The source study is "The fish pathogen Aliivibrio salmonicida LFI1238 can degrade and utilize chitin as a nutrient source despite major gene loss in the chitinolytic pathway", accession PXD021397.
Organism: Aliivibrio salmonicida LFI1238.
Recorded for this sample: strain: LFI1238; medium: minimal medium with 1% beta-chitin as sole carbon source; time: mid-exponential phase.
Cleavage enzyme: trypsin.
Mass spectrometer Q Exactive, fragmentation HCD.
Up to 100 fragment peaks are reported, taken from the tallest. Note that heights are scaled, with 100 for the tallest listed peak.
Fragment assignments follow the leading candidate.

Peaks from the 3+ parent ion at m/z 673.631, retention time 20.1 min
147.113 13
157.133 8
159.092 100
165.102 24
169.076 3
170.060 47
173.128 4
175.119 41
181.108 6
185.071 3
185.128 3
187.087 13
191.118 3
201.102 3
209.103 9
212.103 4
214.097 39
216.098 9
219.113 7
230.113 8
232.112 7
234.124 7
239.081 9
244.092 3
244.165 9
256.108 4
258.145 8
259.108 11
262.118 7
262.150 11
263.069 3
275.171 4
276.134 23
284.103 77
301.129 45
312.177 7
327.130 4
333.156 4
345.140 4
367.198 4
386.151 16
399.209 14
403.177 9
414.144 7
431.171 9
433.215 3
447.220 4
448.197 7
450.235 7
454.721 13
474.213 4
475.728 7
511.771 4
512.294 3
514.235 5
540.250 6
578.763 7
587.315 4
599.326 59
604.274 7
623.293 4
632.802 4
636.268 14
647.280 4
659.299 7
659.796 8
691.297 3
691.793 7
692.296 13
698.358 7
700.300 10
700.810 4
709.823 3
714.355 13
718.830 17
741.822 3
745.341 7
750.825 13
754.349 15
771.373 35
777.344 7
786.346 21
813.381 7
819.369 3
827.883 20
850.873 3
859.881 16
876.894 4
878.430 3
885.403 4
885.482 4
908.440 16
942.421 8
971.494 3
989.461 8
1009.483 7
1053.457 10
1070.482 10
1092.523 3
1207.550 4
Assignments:
- 159.092: imm. W
- 284.103: b2-NH3
- 599.326: y5
- 301.129: b2
- 175.119: y1
- 771.373: y7
- 786.346: y14 2+
- 827.883: y15-CH4SO 2+
- 718.830: y13-CH4SO 2+
- 908.440: y8
- 386.151: M[+15.9949]TH internal
- 859.881: y15 2+
- 754.349: y7-NH3
- 399.209: y3
- 636.268: y11 2+
- 750.825: y13 2+
- 714.355: y6
- 454.721: y8 2+
- 700.300: y12 2+
- 216.098: QD-CO internal
- 431.171: b3-NH3
- 230.113: TQ internal
- 1009.483: y9
- 219.113: FA internal
- 777.344: y14-H2O 2+
- 448.197: b3
- 691.793: y12-NH3 2+
- 312.177: y2
- 234.124: NF-CO internal
- 604.274: y11-CH4SO 2+
- 262.118: NF internal
- 578.763: y10 2+
- 212.103: TQ-H2O internal
- 345.140: TQD internal
- 1207.550: y11-CH4SO
- 327.130: TQD-H2O internal
- 333.156: NFA internal
- 1092.523: y10-CH4SO
- 741.822: y13-H2O 2+
- 244.092: QD internal
- 850.873: y15-H2O 2+
- 191.118: FA-CO internal
- 512.294: y4
- 691.297: y12-H2O 2+
- 263.069: DM[+15.9949] internal
Hits:
* WNFATQDM[+15.9949]THGN[+0.9840]SLSHR: very high
Modified residues: oxidation on M8 and deamidation on N12; Chemical formula: C85H123N27O29S; Explained intensity: 61%; Backbone bonds with an ion: 15 of 16; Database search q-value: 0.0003; Species: Aliivibrio salmonicida; Measured neutral mass: 2017.871 Da